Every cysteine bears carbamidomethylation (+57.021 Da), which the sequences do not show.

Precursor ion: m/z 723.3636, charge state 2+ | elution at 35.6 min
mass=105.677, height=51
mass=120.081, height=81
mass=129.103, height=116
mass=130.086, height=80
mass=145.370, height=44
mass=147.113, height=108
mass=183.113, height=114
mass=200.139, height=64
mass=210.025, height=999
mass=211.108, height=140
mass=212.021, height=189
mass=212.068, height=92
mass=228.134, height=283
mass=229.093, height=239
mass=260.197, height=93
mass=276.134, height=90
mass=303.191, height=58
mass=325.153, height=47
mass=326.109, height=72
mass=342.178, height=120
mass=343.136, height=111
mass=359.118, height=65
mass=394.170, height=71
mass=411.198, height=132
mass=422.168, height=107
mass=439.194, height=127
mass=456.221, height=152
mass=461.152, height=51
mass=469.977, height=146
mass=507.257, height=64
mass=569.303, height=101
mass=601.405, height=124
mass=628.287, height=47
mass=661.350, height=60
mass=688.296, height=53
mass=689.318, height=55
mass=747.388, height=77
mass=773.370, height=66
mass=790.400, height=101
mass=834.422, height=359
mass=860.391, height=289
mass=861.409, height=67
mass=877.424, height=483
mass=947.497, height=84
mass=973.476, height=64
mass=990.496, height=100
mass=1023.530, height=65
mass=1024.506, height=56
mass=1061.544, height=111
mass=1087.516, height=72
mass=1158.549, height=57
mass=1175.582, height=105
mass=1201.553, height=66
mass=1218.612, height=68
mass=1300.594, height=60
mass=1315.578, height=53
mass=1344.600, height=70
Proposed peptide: INNNLSEEDR[+0.9840]LK
Estimated confidence: high
PTMs: citrullination on R10; Theoretical neutral mass: 1444.7158 Da; Precursor mass error: -2.2 ppm; Explained intensity: 39%; Bonds covered: 8 of 11; Neutral mass: 1444.713 Da; Order not shown by the fragments: I1-N2, E8-R10
Fragment assignments:
  877.42 y7
  860.39 y7-NH3
  228.13 b2
  456.22 b4
  211.11 b2-NH3
  439.19 b4-NH3
  342.18 b3
  129.10 y1-H2O
  343.14 int. NNN
  147.11 y1
  569.30 b5
  790.40 y6
  260.20 y2
  130.09 y1-NH3
  1087.52 y9-NH3
  773.37 y6-NH3
  200.14 a2
  973.48 y8-NH3
  661.35 y5
  461.15 int. SEED
  325.15 b3-NH3

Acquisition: Proteins were proteolysed with trypsin. Data were collected with HCD fragmentation on Q Exactive.